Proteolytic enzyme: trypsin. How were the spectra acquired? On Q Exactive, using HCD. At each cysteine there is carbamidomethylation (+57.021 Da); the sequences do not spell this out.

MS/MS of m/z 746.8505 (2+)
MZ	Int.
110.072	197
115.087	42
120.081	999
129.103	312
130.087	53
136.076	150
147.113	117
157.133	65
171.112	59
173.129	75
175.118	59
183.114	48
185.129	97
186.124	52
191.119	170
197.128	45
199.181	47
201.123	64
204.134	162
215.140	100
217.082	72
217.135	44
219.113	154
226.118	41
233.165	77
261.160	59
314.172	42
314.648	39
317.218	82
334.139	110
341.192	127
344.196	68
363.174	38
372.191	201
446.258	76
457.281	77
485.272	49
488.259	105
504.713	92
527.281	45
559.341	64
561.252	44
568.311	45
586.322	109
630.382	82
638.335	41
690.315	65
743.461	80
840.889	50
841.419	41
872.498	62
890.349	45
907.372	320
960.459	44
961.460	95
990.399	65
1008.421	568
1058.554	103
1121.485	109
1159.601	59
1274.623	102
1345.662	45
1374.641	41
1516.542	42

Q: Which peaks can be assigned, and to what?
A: 147.113 y1+ +K; 204.134 y2+ +G; 341.192 y3+ +H; 488.259 y4+ +F; 690.315 y6+ +SD; 907.372 y8+ +CG; 1008.421 y9+ +T; 504.713 y9++; 1121.485 y10+ +I; 561.252 y10++; 372.191 b3+ +[-17.0265]-QLF; 485.272 b4+ +I; 586.322 b5+ +T; 129.103 y1-H2O+; 130.087 y1-NH3+; 186.124 y2-H2O+; 890.349 y8-NH3+; 990.399 y9-H2O+; 568.311 b5-H2O+; 197.128 a2+; 344.196 a3+; 457.281 a4+; 215.140 internal IT; 233.165 internal LF-CO; 261.160 internal LF; 110.072 imm(H); 120.081 imm(F)

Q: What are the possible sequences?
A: [-17.0265]-QLFITCGSDFHGK
P(correct): 0.99
Alternative assignments: none close

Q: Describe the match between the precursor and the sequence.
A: m/z calculated: 746.8481. Resulting error: +3.2 ppm.

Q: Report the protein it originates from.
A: PHP domain protein (ANACAC_02841, B0MH79, Anaerostipes caccae), residues 265 to 277.

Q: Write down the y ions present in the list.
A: y1, y2, y3, y4, y6, y8, y9 and y10.